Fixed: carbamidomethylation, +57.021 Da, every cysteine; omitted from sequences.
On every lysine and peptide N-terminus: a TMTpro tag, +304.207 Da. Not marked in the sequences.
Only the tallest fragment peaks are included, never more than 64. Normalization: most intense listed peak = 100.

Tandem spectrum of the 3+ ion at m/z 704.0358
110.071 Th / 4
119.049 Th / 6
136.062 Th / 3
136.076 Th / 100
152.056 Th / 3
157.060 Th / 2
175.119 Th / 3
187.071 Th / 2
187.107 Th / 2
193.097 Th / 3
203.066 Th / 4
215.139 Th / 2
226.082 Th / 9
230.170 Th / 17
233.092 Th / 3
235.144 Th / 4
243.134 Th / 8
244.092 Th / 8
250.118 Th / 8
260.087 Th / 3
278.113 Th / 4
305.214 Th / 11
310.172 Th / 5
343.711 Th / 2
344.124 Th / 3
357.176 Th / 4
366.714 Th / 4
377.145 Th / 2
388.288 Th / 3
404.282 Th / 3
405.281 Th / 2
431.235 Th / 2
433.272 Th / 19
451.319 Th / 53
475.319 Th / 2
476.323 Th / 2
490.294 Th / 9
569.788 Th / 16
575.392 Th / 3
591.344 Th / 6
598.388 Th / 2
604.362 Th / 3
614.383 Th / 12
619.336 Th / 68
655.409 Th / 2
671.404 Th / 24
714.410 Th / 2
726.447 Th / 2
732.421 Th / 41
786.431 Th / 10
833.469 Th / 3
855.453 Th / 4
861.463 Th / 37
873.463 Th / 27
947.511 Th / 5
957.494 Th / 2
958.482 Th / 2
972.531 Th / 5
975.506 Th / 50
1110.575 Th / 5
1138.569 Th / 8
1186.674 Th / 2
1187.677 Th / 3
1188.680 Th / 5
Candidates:
1) QGELENYVSDGYK | very strong, 99%
Modifications: only the fixed ones
Calculated monoisotopic mass: 2109.0875 Da
Bonds covered: 12 of 12
Measured neutral mass: 2109.086 Da
Order taken from the database: none
What each peak is:
136.076  imm. Y
187.071  int(GE)
187.107  int(VS)
203.066  int(SD)
215.139  int(EL-28)
226.082  int(EN-18)
243.134  int(EL)
244.092  int(EN)
250.118  int(NY-28)
260.087  int(SDG)
278.113  int(NY)
305.214  intact tag
357.176  int(LEN)
405.281  a_1
433.272  b_1
451.319  y_1
490.294  b_2
591.344  a_3
614.383  y_2
619.336  b_3
671.404  y_3
714.410  b_4-18
732.421  b_4
786.431  y_4
833.469  a_5
855.453  y_5-18
861.463  b_5
873.463  y_5
947.511  a_6
957.494  b_6-18
958.482  b_6-17
972.531  y_6
975.506  b_6
1110.575  a_7
1138.569  b_7

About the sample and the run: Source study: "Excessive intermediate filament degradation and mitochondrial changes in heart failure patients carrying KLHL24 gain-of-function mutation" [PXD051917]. Source organism: Homo sapiens. enzyme=trypsin. Note that the data were acquired on Orbitrap Exploris 480 with HCD fragmentation.